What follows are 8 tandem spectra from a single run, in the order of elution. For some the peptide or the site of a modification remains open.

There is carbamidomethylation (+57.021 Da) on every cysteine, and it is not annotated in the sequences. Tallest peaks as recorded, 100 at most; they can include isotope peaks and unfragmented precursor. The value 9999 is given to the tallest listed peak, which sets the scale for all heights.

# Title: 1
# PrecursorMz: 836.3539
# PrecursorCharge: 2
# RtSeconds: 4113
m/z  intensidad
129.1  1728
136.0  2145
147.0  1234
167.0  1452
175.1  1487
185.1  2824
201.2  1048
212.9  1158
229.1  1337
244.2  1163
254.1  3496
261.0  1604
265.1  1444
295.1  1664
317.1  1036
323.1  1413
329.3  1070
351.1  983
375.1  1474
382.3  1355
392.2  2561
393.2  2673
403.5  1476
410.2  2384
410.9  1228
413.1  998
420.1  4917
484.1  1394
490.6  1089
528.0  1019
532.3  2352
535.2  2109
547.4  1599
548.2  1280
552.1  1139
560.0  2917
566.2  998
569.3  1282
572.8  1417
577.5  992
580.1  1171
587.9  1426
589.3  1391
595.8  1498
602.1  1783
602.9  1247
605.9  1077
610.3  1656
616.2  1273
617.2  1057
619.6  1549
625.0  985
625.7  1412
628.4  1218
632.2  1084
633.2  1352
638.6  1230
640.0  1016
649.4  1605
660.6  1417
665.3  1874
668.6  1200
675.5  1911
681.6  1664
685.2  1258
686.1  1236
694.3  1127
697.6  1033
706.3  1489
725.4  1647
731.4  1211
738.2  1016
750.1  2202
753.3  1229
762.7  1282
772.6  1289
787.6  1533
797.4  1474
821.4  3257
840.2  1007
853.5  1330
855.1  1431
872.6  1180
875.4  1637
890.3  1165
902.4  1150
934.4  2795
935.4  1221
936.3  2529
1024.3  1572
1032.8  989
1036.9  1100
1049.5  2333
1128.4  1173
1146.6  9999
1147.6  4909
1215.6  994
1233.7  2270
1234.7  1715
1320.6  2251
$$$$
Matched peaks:
175.1 y(1) +R
420.1 y(4) +SGT
535.2 y(5) +D
649.4 y(6) +N
821.4 y(8) +AT
934.4 y(9) +L
1049.5 y(10) +D
1146.6 y(11) +P
1233.7 y(12) +S
1320.6 y(13) +S
265.1 b(2) +S[+79.9663]P
738.2 b(7)
1215.6 y(12)-H2O
167.0 b(2)-H3PO4
254.1 b(3)-H3PO4
787.6 precursor-H3PO4++
935.4 y(9) 13C
1147.6 y(11) 13C
1234.7 y(12) 13C
Likeliest peptide: S[+79.9663]PSSSPDLATNDSGTR [weak] or SPS[+79.9663]SSPDLATNDSGTR [weak] or SPSSS[+79.9663]PDLATNDSGTR [very weak]
Protein: F-box protein MET30 (MET30, P39014)

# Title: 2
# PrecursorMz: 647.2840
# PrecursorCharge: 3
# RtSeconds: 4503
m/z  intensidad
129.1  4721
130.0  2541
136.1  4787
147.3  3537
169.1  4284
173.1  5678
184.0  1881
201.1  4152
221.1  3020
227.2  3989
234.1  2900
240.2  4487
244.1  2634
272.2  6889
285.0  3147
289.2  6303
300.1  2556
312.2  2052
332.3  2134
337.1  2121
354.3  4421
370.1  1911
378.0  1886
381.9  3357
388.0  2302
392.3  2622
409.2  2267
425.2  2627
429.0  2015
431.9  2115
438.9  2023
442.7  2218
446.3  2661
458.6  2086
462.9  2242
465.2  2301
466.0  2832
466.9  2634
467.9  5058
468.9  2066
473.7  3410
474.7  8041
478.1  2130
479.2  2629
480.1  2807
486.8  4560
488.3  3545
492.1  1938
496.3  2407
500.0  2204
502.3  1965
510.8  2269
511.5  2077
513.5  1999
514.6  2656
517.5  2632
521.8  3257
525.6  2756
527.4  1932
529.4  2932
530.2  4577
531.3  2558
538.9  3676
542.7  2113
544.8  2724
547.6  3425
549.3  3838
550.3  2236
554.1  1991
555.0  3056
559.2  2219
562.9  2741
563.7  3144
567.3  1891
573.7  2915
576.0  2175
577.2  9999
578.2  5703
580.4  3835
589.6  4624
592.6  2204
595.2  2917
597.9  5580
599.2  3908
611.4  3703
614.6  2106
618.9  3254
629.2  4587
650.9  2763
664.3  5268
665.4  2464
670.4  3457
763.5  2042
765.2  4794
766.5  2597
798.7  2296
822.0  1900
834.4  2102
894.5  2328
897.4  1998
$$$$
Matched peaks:
272.2 y(2) +PR
409.2 y(3) +H
577.2 y(5) +PA
664.3 y(6) +S
201.1 b(2) +SL
766.5 b(14)++
474.7 b(9)-H3PO4++
173.1 a(2)
834.4 b(16)-H3PO4++ or b(8)-H3PO4
614.6 precursor-H3PO4+++
665.4 y(6) 13C
Likeliest peptide: SLSS[+79.9663]QSFDNETSPAHPR [very weak] or SLS[+79.9663]SQSFDNETSPAHPR [very weak] or SLSSQS[+79.9663]FDNETSPAHPR [very weak] or SLSSQSFDNET[+79.9663]SPAHPR [very weak]
Protein: Protein VHS2 (VHS2, P40463)

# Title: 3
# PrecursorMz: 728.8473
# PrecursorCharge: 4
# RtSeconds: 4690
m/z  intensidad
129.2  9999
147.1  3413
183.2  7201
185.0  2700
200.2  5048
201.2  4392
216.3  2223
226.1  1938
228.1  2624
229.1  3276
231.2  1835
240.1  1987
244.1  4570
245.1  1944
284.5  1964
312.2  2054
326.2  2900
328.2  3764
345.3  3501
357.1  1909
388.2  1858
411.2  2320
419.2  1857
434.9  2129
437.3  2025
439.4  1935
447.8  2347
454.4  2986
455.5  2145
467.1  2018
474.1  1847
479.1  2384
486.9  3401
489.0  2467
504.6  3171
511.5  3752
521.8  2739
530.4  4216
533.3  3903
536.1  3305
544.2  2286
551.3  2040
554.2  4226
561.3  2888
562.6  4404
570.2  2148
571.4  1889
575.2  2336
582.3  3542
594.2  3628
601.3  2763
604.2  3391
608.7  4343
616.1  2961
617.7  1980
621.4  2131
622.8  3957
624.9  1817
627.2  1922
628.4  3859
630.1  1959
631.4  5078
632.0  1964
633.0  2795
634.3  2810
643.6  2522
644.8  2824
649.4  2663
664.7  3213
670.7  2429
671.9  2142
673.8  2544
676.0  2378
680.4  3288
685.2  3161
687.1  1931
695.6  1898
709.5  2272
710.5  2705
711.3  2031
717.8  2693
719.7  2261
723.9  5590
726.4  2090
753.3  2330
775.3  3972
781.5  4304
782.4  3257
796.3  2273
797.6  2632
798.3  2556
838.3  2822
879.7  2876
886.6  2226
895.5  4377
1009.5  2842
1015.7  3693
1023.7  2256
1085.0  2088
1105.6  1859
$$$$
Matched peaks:
147.1 y(1) +K
244.1 y(2) +P
345.3 y(3) +T
775.3 y(7)
554.2 y(14)+++
228.1 b(2) +QV
685.2 b(13)++
226.1 y(2)-H2O
796.3 b(8)-NH3
200.2 a(2)
Likeliest peptide: QVGSSKPEVIDLDTES[+79.9663]DQESTNKTPK [very weak] or QVGSSKPEVIDLDT[+79.9663]ESDQESTNKTPK [very weak] or QVGSS[+79.9663]KPEVIDLDTESDQESTNKTPK [very weak]

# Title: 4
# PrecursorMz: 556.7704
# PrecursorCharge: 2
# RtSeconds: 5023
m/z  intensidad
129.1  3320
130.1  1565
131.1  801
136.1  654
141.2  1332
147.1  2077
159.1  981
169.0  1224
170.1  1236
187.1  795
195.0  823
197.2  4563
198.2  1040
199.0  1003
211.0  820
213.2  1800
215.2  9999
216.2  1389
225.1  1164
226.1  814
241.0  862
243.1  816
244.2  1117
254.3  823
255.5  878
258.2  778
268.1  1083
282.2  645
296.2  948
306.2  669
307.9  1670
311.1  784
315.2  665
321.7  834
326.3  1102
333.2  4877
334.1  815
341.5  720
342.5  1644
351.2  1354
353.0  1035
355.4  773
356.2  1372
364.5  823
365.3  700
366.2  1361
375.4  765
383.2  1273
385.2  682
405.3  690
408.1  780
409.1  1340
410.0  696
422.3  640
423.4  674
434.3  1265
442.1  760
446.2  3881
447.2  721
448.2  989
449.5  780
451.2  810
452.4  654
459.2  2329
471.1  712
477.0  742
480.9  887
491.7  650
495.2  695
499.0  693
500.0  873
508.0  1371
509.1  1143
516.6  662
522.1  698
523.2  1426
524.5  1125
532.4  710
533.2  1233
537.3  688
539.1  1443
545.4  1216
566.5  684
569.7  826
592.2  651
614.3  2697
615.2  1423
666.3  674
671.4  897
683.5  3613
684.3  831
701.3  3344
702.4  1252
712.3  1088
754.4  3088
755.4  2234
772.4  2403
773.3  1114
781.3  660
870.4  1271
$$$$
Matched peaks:
147.1 y(1) +K
333.2 y(3) +GE
446.2 y(4) +I
545.4 y(5) +V
712.3 y(6) +S[+79.9663]
870.4 y(8) +AS
243.1 b(2) +EI
129.1 y(1)-H2O
258.2 y(2)-H2O
315.2 y(3)-H2O
614.3 y(6)-H3PO4
701.3 y(7)-H3PO4
781.3 y(7)-H2O
772.4 y(8)-H3PO4
225.1 b(2)-H2O
296.2 b(3)-H2O
383.2 b(4)-H2O
215.2 a(2)
508.0 precursor-H3PO4++
447.2 y(4) 13C
615.2 y(6)-H3PO4 13C
702.4 y(7)-H3PO4 13C
773.3 y(8)-H3PO4 13C
Likeliest peptide: EIASS[+79.9663]VIGEK [strong] or EIAS[+79.9663]SVIGEK [very weak]
PTMs: phosphorylation on S5
Monoisotopic mass: 1111.5162 Da
Bonds covered: 6 of 9
Protein: Oxysterol-binding protein homolog 2 (OSH2, Q12451)

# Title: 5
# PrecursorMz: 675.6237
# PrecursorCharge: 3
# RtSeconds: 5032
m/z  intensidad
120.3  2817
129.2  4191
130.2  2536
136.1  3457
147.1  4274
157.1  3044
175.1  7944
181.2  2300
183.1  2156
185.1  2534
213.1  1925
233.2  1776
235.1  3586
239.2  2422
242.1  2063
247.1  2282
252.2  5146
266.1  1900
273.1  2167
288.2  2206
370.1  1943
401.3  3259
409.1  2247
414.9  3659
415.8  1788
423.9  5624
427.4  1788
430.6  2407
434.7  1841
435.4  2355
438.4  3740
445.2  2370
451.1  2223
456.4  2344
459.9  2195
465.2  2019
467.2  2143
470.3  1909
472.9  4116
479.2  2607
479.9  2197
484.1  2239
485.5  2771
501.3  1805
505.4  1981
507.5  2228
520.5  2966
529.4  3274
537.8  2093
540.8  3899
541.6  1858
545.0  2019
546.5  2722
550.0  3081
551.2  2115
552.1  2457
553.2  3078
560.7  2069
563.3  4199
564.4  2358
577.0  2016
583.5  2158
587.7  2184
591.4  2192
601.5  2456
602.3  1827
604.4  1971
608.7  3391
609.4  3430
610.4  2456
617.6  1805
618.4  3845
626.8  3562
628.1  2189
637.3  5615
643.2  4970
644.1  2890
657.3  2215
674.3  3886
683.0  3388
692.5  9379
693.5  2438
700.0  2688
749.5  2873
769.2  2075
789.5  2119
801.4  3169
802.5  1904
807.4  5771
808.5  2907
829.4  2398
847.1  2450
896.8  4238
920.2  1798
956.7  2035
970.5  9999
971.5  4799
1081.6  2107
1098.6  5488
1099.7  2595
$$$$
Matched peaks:
175.1 y(1) +R
288.2 y(2) +I
435.4 y(3) +F
563.3 y(4) +Q
692.5 y(5) +E
807.4 y(6) +D
970.5 y(7) +Y
1098.6 y(8) +Q
550.0 y(8)++
700.0 y(10)++ +YH
157.1 y(1)-H2O
185.1 b(2)-H3PO4
479.2 b(8)-H3PO4++
683.0 b(11)-H3PO4++
618.4 y(9)++ or b(10)-H3PO4++
643.2 precursor-H3PO4+++
136.1 imm(Y)
693.5 y(5) 13C
808.5 y(6) 13C
971.5 y(7) 13C
1099.7 y(8) 13C
Likeliest peptide: S[+79.9663]DTDKYHQYDEQFIR [moderate] or SDT[+79.9663]DKYHQYDEQFIR [very weak]
Protein: tRNA threonylcarbamoyladenosine dehydratase 2 (TCD2, P36101)

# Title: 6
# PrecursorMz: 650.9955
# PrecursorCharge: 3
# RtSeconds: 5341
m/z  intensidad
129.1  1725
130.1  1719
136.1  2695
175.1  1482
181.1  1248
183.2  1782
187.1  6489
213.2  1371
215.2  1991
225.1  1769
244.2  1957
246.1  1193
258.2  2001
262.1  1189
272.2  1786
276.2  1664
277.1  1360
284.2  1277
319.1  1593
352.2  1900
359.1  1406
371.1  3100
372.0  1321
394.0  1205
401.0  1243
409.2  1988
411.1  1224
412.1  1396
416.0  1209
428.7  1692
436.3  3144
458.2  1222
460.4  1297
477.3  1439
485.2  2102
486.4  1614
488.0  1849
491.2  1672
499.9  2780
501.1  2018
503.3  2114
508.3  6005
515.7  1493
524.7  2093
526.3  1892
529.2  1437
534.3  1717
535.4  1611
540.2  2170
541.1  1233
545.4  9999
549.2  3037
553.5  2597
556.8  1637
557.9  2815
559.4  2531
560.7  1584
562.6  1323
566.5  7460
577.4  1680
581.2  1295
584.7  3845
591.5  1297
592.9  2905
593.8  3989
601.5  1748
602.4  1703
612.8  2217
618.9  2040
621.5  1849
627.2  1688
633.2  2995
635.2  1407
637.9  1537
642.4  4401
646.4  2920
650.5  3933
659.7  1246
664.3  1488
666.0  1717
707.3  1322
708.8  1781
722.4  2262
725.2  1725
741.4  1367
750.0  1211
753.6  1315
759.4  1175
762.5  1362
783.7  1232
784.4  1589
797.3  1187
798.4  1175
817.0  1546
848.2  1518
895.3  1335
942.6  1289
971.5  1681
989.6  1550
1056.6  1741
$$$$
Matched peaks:
175.1 y(1) +R
272.2 y(2) +P
371.1 y(3) +V
508.3 y(4) +H
621.5 y(5) +L
784.4 y(6) +Y
942.6 y(8) +SA
1056.6 y(9) +N
244.2 b(2) +RS
411.1 b(3) +S[+79.9663]
725.2 b(6) +LNS
549.2 b(10)++
584.7 b(11)++ +A
666.0 b(12)++ +Y
722.4 b(13)++ +L
566.5 y(16)-H3PO4+++
707.3 b(6)-H2O
499.9 b(10)-H3PO4++
129.1 a(1)
136.1 imm(Y)
Likeliest peptide: RSS[+79.9663]LNSLGNSAYLHVPR [weak] or RS[+79.9663]SLNSLGNSAYLHVPR [very weak] or RSSLNS[+79.9663]LGNSAYLHVPR [very weak]
Protein: Cell division control protein 25 (CDC25, P04821)

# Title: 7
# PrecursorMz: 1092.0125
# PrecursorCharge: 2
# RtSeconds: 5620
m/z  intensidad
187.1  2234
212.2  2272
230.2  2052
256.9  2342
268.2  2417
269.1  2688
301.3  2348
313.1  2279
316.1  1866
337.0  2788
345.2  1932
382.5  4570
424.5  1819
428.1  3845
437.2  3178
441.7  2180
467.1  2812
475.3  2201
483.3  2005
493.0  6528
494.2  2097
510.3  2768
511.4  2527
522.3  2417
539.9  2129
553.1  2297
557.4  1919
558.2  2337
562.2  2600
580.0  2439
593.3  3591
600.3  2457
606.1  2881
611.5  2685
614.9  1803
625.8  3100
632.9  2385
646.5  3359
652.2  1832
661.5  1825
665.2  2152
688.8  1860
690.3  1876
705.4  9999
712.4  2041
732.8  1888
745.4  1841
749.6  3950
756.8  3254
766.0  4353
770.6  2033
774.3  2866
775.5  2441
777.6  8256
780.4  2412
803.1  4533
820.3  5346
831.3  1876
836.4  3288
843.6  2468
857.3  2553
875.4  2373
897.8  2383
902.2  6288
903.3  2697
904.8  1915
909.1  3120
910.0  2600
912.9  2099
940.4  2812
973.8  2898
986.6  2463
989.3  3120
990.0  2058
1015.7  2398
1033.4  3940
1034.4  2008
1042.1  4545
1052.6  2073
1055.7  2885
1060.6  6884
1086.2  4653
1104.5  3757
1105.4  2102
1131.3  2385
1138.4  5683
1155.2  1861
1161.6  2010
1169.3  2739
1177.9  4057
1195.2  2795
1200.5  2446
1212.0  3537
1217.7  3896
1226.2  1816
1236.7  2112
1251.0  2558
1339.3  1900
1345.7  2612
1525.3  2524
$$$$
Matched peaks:
705.4 y(7)
1131.3 y(11)
230.2 b(3) +AAS
1052.6 b(11)
316.1 y(3)-NH3
774.3 y(8)-H3PO4
875.4 y(9)-H3PO4
1033.4 y(11)-H3PO4
1104.5 y(12)-H3PO4
1217.7 y(13)-H3PO4
1345.7 y(14)-H3PO4
212.2 b(3)-H2O
712.4 a(8)
553.1 b(6)-NH3 or y(12)-H3PO4++
1105.4 y(12)-H3PO4 13C
Likeliest peptide: AASEPNGLQLASATS[+79.9663]PTSSSAR [moderate] or AASEPNGLQLASAT[+79.9663]SPTSSSAR [very weak]
Protein: Flippase kinase 1 (FPK1, P53739)

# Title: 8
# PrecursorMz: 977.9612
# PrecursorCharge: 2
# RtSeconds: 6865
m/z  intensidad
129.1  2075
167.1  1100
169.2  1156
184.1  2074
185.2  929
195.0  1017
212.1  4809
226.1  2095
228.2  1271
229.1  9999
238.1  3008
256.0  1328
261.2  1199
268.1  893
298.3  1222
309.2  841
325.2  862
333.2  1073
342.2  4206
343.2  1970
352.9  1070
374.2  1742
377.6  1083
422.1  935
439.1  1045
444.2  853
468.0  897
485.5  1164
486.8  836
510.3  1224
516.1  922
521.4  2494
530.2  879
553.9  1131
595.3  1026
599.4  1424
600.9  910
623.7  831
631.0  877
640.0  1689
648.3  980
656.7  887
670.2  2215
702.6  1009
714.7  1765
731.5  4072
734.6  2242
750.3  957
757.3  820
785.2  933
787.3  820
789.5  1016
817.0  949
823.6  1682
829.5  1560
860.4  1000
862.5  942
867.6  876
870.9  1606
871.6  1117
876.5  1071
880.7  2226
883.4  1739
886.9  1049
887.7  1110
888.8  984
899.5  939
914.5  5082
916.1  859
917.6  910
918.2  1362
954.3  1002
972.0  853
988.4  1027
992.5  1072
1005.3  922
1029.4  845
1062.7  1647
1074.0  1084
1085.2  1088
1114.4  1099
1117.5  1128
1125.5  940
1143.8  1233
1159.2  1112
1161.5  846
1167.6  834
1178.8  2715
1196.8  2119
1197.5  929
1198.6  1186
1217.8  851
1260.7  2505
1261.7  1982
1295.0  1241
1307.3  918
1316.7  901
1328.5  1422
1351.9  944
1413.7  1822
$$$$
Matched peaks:
261.2 y(2) +NK
374.2 y(3) +L
521.4 y(4) +F
731.5 y(6) +PL
640.0 y(11)++
229.1 b(2) +NN
342.2 b(3) +L
129.1 y(1)-H2O
1260.7 y(11)-H2O
212.1 b(2)-NH3
325.2 b(3)-NH3
757.3 b(7)-NH3
Likeliest peptide: NNLPS[+79.9663]APSEM[+15.9949]SPLFLNK [weak] or NNLPSAPSEM[+15.9949]S[+79.9663]PLFLNK [very weak] or NNLPSAPS[+79.9663]EM[+15.9949]SPLFLNK [very weak]
Protein: Inositol hexakisphosphate and diphosphoinositol-pentakisphosphate kinase (VIP1, Q06685)

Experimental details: Sample species: Saccharomyces cerevisiae. The study examines how the TORC1 regulators Ait1, Gcn2 and SEAC/GATOR tune TORC1 signalling in budding yeast as cells shift from glutamine to proline medium and then to complete nitrogen starvation. Phosphoproteomics, with total protein measured from the enrichment flow-through, is compared across mutant strains and nitrogen conditions. Proteins reduced/alkylated (TCEP, iodoacetamide), digested with LysC then trypsin, C18 desalted, phosphopeptides enriched with Ti(IV)-IMAC (flow-through kept for total protein); label-free LC-MS/MS on Orbitrap Fusion Lumos. Peptides were generated by digestion with trypsin. Data were collected on Orbitrap Fusion Lumos. The fragment scans are low resolution (about ±0.5 m/z).